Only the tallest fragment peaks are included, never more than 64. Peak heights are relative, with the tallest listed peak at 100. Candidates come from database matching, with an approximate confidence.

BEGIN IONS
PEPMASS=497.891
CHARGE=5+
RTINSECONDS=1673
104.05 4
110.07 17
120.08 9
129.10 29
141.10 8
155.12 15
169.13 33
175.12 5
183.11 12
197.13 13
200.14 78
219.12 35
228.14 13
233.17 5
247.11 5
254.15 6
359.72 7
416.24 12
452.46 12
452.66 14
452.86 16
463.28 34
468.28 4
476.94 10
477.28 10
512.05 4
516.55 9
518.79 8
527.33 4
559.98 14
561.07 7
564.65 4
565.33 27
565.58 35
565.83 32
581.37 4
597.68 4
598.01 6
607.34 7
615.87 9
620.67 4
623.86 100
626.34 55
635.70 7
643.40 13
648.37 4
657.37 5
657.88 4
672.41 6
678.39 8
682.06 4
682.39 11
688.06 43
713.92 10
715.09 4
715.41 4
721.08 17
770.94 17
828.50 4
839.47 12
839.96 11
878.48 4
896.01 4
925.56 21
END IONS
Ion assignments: 175.12 is y1 +R; 643.40 is y6; 828.50 is y8 +GK; 925.56 is y9 +P; 463.28 is y9++; 527.33 is y10++ +K; 657.37 is y12++ +EM; 713.92 is y13++ +I; 770.94 is y14++ +N; 839.47 is y15++ +H; 559.98 is y15+++; 896.01 is y16++ +L; 597.68 is y16+++; 688.06 is y19+++ +GTL; 721.08 is y20+++ +V; 452.46 is y21^5 +P; 228.14 is b2 +NI; 648.37 is y12-H2O++; 678.39 is b7-NH3; 200.14 is a2; 254.15 is internal PVG; 468.28 is internal PVGTL; 581.37 is internal PVGTLL; 104.05 is imm(M); 110.07 is imm(H); 452.66 is y21^5 isotope; 452.86 is y21^5 2nd isotope; 598.01 is y16+++ isotope
Likeliest peptide: NIPVGTLLHNIEMKPGKGAQLVR 99%
Monoisotopic mass: 2484.3999 Da; Explained intensity: 41%; Bond coverage: 13 of 22; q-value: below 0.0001; Source protein: Large ribosomal subunit protein uL2 (rplB, A0A8S0WLR4); Precursor neutral mass: 2484.419 Da

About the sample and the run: Source organism: Acididesulfobacillus acetoxydans. For digestion, trypsin was used. Mass spectrometer Orbitrap Exploris 480, fragmentation HCD.